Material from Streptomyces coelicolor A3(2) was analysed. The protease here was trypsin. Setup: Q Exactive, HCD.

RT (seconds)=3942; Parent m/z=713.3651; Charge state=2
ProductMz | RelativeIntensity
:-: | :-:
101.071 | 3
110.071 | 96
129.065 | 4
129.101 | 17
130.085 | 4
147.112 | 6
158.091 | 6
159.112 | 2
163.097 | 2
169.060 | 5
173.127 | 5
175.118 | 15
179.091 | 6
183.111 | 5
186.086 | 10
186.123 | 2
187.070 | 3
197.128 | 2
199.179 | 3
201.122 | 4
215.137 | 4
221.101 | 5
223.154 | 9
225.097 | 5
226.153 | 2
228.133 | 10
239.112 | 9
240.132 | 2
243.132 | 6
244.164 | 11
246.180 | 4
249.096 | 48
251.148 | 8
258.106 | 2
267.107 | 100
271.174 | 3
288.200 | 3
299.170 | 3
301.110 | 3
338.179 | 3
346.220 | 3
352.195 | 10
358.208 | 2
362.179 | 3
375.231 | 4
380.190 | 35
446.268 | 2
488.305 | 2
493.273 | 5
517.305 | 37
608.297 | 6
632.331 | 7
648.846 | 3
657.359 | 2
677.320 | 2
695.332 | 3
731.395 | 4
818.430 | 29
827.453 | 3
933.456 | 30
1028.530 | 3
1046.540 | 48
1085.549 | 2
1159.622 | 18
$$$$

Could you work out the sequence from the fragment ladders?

Precursor record: m/z 713.3651 | charge 2+ | neutral mass 1424.716 Da.

y series, read from the C-terminus, starting from water plus a proton (19.018):
y1 175.118: +156.100 = R
y2 288.200: +113.082 = L/I
y3 375.231: +87.031 = S
y4 446.268: +71.037 = A
y5 517.305: +71.037 = A
y6 632.331: +115.026 = D
y7 731.395: +99.064 = V
y8 818.430: +87.035 = S
y9 933.456: +115.026 = D
y10 1046.540: +113.084 = L/I
y11 1159.622: +113.082 = L/I
From: last y ion; to: whole peptide (MH+); difference: 266.10 = a gap consistent with E + H

b ions: N-terminus first, starting mass one proton (1.007):
b2 267.107: +266.100 = a gap consistent with E + H
b3 380.190: +113.083 = L/I
b4 493.273: +113.083 = L/I
b5 608.297: +115.024 = D
b6 695.332: +87.035 = S

Result: (266.100 Da)LLDSVDAASLR, incomplete where a mass is shown. Read L as L or I.

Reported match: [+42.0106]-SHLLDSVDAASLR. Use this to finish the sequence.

[+42.0106]-SH weighs 266.102, for the gap of 266.100.
Calculated mass 1424.726 Da; observed 1424.716 Da.

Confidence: confident
Interpreted peaks:
- imm H, 110.071
- y1-NH3, 158.091
- int(SL-CO), 173.127
- y1, 175.118
- int(SL-H2O), 183.111
- int(DA), 187.070
- int(SL), 201.122
- int(HL-CO), 223.154
- a2, 239.112
- b2-H2O, 249.096
- int(HL), 251.148
- int(DAA), 258.106
- b2, 267.107
- y2-NH3, 271.174
- y2, 288.200
- a3, 352.195
- y3-NH3, 358.208
- b3-H2O, 362.179
- y3, 375.231
- b3, 380.190
- y4, 446.268
- b4, 493.273
- y5, 517.305
- b5, 608.297
- y6, 632.331
- y12 2+, 648.846
- b6-H2O, 677.320
- b6, 695.332
- y7, 731.395
- y8, 818.430
- y9, 933.456
- y10-H2O, 1028.530
- y10, 1046.540
- y11, 1159.622